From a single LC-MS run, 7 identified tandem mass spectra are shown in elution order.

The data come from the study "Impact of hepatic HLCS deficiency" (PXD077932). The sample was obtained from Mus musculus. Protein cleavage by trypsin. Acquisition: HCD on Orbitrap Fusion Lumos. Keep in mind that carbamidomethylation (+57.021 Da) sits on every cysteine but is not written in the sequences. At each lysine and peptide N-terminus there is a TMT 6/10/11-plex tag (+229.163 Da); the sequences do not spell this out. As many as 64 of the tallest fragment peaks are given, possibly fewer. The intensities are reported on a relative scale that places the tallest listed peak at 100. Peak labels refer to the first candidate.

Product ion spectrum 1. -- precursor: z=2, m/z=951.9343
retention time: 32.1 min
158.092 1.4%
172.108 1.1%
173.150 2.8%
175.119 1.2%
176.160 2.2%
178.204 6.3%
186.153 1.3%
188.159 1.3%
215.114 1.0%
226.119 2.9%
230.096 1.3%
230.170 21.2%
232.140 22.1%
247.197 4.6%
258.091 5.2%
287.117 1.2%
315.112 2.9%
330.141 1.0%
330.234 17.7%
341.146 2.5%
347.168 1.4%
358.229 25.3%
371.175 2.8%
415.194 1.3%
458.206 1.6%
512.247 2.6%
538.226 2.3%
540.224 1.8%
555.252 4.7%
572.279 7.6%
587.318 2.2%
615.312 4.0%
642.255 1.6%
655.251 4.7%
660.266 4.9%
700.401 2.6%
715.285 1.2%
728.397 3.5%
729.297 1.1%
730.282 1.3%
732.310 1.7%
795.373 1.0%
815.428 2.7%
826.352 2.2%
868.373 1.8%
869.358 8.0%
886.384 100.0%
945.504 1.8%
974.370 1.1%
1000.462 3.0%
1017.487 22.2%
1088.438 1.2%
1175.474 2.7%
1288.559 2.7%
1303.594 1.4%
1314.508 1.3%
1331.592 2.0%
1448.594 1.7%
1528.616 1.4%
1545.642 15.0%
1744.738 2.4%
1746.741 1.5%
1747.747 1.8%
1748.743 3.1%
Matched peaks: y1 +R at 175.12 | y2 +G at 232.14 | y3 +D at 347.17 | y5 +PQ at 572.28 | y6 +C at 732.31 | y8 +PG at 886.38 | y10 +SD at 1088.44 | y11 +S at 1175.47 | y12 +L at 1288.56 | y13 +C at 1448.59 | y14 +P at 1545.64 | b1 +Q at 358.23 | b3 +PC at 615.31 | b4 +L at 728.40 | b5 +S at 815.43 | b7 +SD at 1017.49 | b10 +PGC at 1331.59 | y1-NH3 at 158.09 | y2-NH3 at 215.11 | y3-NH3 at 330.14 | y5-NH3 at 555.25 | y6-NH3 at 715.29 | y8-H2O at 868.37 | y8-NH3 at 869.36 | y14-NH3 at 1528.62 | b7-NH3 at 1000.46 | a1 at 330.23 | a3 at 587.32 | a4 at 700.40 | a10 at 1303.59 | int(PQ) at 226.12 | int(PC-CO) at 230.10 | int(PC) at 258.09 | int(PGC) at 315.11 | int(PQD) at 341.15 | int(PCL) at 371.18 | int(PCLS) at 458.21 | int(PGCPQ) at 540.22 | int(PGCPQD) at 655.25 | int(PCLSSD) at 660.27 | whole tag at 230.17
Putative IDs:
1. QPCLSSDPGCPQDGR - 0.99

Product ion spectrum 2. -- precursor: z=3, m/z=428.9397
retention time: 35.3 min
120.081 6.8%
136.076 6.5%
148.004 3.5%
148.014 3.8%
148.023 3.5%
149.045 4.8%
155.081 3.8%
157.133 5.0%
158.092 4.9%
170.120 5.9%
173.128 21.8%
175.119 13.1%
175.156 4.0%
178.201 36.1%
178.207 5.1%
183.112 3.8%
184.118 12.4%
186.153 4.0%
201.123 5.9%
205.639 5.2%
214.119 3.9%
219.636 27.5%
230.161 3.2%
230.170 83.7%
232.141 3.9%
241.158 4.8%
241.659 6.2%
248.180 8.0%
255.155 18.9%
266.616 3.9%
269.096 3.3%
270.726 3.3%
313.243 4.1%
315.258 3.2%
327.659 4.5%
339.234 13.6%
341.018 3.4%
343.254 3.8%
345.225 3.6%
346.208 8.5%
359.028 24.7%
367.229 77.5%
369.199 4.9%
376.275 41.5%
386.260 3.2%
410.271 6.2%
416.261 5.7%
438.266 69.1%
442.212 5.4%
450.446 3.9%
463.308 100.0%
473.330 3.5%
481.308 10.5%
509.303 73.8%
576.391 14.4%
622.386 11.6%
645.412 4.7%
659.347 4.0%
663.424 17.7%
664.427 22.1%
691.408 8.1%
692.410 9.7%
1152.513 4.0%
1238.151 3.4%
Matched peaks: y1 +K at 376.28 | y2 +S at 463.31 | y3 +L at 576.39 | y4 +S at 663.42 | b1 +H at 367.23 | b1 2+ at 184.12 | b2 +A at 438.27 | b2 2+ at 219.64 | b3 +A at 509.30 | b3 2+ at 255.16 | b4 +L at 622.39 | y4-H2O at 645.41 | b5-H2O at 691.41 | b5-H2O 2+ at 346.21 | a1 at 339.23 | a2 at 410.27 | a3 at 481.31 | int(LS-CO) at 173.13 | int(LS-H2O) at 183.11 | int(LS) at 201.12 | whole tag at 230.17
Putative IDs:
1. HAALSLSK - 0.99

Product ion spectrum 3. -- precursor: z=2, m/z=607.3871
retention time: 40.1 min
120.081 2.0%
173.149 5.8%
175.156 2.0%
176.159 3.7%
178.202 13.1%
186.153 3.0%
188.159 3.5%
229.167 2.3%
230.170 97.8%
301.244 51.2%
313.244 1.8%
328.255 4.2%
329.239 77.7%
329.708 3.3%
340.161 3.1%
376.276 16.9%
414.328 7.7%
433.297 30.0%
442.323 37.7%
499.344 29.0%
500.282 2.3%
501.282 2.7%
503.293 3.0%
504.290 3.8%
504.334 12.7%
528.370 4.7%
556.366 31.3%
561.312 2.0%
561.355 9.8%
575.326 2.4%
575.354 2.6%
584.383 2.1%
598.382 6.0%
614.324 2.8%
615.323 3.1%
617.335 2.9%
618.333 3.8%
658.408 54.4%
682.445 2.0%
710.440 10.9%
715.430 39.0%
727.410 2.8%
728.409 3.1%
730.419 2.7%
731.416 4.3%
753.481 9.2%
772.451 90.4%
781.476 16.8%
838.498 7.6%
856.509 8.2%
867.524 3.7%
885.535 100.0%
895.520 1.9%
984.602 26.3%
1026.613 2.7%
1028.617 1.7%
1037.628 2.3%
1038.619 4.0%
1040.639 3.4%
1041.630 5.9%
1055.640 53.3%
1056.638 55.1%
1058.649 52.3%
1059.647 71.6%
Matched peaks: y1 +K at 376.28 | y2 +Q at 504.33 | y4 +PN at 715.43 | y5 +G at 772.45 | y6 +L at 885.54 | b1 +V at 329.24 | b2 +L at 442.32 | b3 +G at 499.34 | b5 +PN at 710.44 | b6 +Q at 838.50 | a1 at 301.24 | a2 at 414.33 | a5 at 682.45 | prec-H2O 2+ at 598.38 | int(PNQ) at 340.16 | whole tag at 230.17
Putative IDs:
1. VLGPNQK - 0.95

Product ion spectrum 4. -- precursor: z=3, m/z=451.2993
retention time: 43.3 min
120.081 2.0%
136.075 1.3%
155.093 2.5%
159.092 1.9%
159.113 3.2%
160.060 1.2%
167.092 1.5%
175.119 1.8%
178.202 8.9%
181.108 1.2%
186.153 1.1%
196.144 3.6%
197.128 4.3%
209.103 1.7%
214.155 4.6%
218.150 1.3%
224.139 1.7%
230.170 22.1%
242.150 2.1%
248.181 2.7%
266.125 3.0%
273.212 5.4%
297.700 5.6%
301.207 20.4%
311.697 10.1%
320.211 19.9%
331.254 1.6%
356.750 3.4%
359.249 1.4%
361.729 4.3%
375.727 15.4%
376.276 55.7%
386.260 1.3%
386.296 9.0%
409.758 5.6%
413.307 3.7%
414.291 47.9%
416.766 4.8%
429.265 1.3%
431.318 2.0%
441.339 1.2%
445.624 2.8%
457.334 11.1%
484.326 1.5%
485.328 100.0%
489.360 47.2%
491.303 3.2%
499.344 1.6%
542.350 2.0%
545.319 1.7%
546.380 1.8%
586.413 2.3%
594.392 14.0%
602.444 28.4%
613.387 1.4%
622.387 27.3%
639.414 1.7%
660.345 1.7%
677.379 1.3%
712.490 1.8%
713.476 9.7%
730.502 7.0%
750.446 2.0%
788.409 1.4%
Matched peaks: y1 +K at 376.28 | y2 +I at 489.36 | y3 +L at 602.44 | y4 +Q at 730.50 | b1 +A at 301.21 | b2 +I at 414.29 | b3 +A at 485.33 | b4 +H at 622.39 | b4 2+ at 311.70 | b5 +Q at 750.45 | b5 2+ at 375.73 | y1-NH3 at 359.25 | y4-H2O at 712.49 | y4-NH3 at 713.48 | a1 at 273.21 | a2 at 386.30 | a3 at 457.33 | a4 at 594.39 | prec-NH3 3+ at 445.62 | int(AH-CO) at 181.11 | int(AH) at 209.10 | int(QL-CO) at 214.16 | int(QL) at 242.15 | int(HQ) at 266.13 | whole tag at 230.17
Putative IDs:
1. AIAHQLIK - 0.99

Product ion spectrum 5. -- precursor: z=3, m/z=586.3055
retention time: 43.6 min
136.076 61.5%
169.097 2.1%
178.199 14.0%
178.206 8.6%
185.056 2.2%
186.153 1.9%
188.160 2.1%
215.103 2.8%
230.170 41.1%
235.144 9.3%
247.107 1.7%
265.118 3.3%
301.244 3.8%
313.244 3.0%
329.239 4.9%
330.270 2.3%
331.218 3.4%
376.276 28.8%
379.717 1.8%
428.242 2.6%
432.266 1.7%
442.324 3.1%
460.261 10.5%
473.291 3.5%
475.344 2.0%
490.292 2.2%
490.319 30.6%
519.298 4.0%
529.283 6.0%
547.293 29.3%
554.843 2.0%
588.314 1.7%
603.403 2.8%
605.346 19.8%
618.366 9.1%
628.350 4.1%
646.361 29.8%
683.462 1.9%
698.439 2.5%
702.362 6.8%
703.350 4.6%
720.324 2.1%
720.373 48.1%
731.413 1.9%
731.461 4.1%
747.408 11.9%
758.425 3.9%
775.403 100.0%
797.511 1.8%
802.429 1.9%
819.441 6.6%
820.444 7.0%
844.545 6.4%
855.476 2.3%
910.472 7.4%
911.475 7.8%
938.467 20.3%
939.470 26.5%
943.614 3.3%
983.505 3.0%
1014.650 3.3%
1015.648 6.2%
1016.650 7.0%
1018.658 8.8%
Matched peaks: y1 +K at 376.28 | y2 +N at 490.32 | y3 +D at 605.35 | y4 +D at 720.37 | y5 +V at 819.44 | b1 +T at 331.22 | b2 +E at 460.26 | b3 +S at 547.29 | b4 +V at 646.36 | b5 +E at 775.40 | b6 +Y at 938.47 | y2-NH3 at 473.29 | y3-NH3 at 588.31 | y4-H2O at 702.36 | y4-NH3 at 703.35 | b3-H2O at 529.28 | b4-H2O at 628.35 | a2 at 432.27 | a3 at 519.30 | a4 at 618.37 | a5 at 747.41 | a6 at 910.47 | int(VD) at 215.10 | imm(Y) at 136.08 | whole tag at 230.17 | y5 isotope at 820.44 | a6 isotope at 911.48
Putative IDs:
1. TESVEYVDDNK - 0.99

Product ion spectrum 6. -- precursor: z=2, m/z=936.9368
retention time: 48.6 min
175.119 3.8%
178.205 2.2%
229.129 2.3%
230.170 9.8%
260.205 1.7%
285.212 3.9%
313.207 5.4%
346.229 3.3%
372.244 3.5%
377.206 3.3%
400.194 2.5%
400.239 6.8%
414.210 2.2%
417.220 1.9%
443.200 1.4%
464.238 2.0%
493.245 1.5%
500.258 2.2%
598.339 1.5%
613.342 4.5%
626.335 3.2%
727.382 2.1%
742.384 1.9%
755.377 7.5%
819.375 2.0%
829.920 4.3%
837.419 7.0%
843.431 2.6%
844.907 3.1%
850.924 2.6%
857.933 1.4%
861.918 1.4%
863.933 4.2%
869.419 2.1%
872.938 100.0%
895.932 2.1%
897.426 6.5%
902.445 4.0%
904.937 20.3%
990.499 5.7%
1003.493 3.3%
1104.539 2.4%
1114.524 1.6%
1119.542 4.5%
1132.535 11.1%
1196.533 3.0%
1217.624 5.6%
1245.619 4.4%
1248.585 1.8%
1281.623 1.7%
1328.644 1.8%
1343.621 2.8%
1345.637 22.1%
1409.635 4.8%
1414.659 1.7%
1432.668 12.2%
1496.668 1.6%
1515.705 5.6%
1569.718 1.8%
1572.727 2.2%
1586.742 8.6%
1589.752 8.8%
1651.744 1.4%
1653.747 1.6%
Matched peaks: y1 +R at 175.12 | y3 +NQ at 417.22 | y11 at 1409.64 | y12 +S at 1496.67 | b1 +M[Oxidation] at 377.21 | b2 +S at 464.24 | b5 +PEE at 819.38 | b8 +FTE at 1196.53 | y3-NH3 at 400.19 | y4-CH4SO at 500.26 | y5-CH4SO at 613.34 | y6-CH4SO at 742.38 | y7-CH4SO at 843.43 | y8-CH4SO at 990.50 | y9-CH4SO at 1119.54 | y10-CH4SO at 1248.59 | y11-CH4SO at 1345.64 | y12-CH4SO at 1432.67 | b2-CH4SO at 400.24 | b4-CH4SO at 626.34 | b5-CH4SO at 755.38 | b6-CH4SO at 902.45 | b7-CH4SO at 1003.49 | b8-CH4SO at 1132.54 | b9-CH4SO at 1245.62 | prec-CH4SO 2+ at 904.94 | whole tag at 230.17
Putative IDs:
1. M[Oxidation]SPEEFTEIM[Oxidation]NQR - 0.90

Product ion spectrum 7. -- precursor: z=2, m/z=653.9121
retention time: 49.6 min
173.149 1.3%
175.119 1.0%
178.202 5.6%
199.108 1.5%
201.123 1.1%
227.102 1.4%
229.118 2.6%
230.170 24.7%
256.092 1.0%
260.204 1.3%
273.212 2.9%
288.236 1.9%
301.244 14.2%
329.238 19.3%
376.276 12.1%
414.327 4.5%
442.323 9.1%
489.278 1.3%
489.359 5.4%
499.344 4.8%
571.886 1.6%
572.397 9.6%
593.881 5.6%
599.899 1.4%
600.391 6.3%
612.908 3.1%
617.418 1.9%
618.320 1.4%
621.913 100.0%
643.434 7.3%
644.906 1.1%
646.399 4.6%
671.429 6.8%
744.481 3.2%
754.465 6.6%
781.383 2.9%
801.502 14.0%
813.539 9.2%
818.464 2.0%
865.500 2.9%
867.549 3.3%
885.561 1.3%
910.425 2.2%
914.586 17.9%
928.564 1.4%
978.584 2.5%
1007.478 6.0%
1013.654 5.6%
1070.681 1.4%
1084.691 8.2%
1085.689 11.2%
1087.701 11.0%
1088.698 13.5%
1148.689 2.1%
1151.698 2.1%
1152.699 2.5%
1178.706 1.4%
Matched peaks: y1 +K at 376.28 | y2 +I at 489.36 | y6 at 865.50 | y7 +I at 978.58 | b1 +V at 329.24 | b2 +I at 442.32 | b3 +G at 499.34 | b4 +T at 600.39 | b5 +A at 671.43 | b6 +M[Oxidation] at 818.46 | y5-CH4SO at 744.48 | y6-CH4SO at 801.50 | y7-CH4SO at 914.59 | b6-CH4SO at 754.47 | b7-CH4SO at 867.55 | a1 at 301.24 | a2 at 414.33 | a4 at 572.40 | a5 at 643.43 | prec-CH4SO 2+ at 621.91 | prec-H2O 2+ at 644.91 | whole tag at 230.17
Putative IDs:
1. VIGTAM[Oxidation]IK - 0.99